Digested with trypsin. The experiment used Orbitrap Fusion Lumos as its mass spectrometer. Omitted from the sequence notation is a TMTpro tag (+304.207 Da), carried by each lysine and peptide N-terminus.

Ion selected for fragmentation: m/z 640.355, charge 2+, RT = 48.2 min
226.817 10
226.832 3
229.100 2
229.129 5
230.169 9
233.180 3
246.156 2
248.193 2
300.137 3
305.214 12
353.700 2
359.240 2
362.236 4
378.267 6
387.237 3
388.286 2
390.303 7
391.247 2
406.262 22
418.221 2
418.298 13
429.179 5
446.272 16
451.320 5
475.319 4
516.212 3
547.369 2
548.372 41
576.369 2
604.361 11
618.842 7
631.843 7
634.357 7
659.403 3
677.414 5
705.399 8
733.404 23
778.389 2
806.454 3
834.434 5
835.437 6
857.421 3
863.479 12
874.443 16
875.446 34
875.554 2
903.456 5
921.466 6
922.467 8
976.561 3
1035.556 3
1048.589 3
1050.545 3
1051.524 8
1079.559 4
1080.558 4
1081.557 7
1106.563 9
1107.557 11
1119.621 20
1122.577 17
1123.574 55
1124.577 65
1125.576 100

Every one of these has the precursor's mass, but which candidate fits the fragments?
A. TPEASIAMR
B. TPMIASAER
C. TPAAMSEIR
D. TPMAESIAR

Option D. Compare the matched b and y ions: 2 for A, 4 for B, 3 for C and 8 for D.

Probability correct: 0.99
Labelled peaks: 246.16 -> y2; 359.24 -> y3; 446.27 -> y4; 874.44 -> y8; 406.26 -> b1; 634.36 -> b3; 834.43 -> b5; 921.47 -> b6; 229.13 -> y2-NH3; 857.42 -> y8-NH3; 903.46 -> b6-H2O; 378.27 -> a1; 475.32 -> a2; 631.84 -> p-NH3++; 305.21 -> whole tag